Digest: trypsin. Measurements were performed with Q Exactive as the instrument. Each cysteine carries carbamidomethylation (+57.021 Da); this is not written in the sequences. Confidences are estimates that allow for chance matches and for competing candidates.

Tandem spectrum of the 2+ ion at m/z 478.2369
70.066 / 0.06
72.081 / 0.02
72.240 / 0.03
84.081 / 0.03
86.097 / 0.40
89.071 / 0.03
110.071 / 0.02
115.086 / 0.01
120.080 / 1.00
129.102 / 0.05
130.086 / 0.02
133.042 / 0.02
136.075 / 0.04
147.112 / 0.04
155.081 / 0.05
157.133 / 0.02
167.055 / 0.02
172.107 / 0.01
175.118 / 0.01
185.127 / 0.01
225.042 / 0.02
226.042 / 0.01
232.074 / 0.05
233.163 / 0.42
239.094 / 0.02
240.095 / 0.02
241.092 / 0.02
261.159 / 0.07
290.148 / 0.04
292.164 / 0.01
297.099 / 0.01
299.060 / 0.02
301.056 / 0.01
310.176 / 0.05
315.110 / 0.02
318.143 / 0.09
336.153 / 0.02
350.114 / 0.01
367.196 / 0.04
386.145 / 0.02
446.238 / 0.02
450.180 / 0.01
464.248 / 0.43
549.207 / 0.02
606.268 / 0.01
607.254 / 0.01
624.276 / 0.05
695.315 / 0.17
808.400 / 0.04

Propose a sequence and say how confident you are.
{"FLACPGYK": 0.99}

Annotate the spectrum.
120.080 F immonium, 464.248 y4, 233.163 a2, 86.097 L/I immonium, 695.315 y6, 318.143 int(PGY), 261.159 b2, 70.066 P immonium, 155.081 int(PG), 129.102 y1-H2O, 232.074 int(AC), 624.276 y5, 310.176 y2, 367.196 y3, 808.400 y7, 147.112 y1, 136.075 Y immonium, 84.081 K-NH3 immonium, 133.042 C(cam) immonium, 446.238 y4-H2O, 386.145 int(ACPG), 130.086 y1-NH3, 315.110 int(CPG), 157.133 int(LA-CO), 185.127 int(LA), 292.164 y2-H2O, 607.254 y5-NH3